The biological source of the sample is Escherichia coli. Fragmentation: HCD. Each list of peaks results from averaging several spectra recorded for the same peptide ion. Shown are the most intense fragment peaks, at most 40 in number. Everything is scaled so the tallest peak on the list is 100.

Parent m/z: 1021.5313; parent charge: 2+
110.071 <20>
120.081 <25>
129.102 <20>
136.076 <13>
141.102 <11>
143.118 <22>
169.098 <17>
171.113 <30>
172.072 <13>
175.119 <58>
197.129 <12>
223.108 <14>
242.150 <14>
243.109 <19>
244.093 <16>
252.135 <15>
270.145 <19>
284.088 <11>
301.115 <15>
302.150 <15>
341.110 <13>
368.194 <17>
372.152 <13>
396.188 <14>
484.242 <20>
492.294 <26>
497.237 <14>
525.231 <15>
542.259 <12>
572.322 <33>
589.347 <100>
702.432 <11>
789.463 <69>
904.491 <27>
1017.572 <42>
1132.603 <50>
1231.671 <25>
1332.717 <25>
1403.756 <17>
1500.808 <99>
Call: GLAGNEPATVDIDSIPGFIR (0.99)
Modifications: none; Chemical formula: C90H144N24O30; Calculated monoisotopic mass: 2041.0480 Da; Matched intensity: 87%; Bond coverage: 14 of 19; Source protein: L-serine dehydratase 1 (sdaA, P16095)
Ions assigned:
110.071 <20> ?
120.081 <25> imm(F)
129.102 <20> ?
136.076 <13> ?
141.102 <11> int PA-CO
143.118 <22> a_2+
169.098 <17> int PA
171.113 <30> b_2+
172.072 <13> int GN
175.119 <58> y_1+
197.129 <12> ?
223.108 <14> ?
242.150 <14> b_3+
243.109 <19> int AGN
244.093 <16> int NE
252.135 <15> int PAT-H2O
270.145 <19> int PAT
284.088 <11> ?
301.115 <15> int GNE
302.150 <15> int PGF
341.110 <13> ?
368.194 <17> ?
372.152 <13> int AGNE
396.188 <14> b_5-NH3+
484.242 <20> int PATVD
492.294 <26> y_4+
497.237 <14> ?
525.231 <15> b_6-NH3+
542.259 <12> b_6+
572.322 <33> y_5-NH3+
589.347 <100> y_5+
702.432 <11> y_6+
789.463 <69> y_7+
904.491 <27> y_8+
1017.572 <42> y_9+
1132.603 <50> y_10+
1231.671 <25> y_11+
1332.717 <25> y_12+
1403.756 <17> y_13+
1500.808 <99> y_14+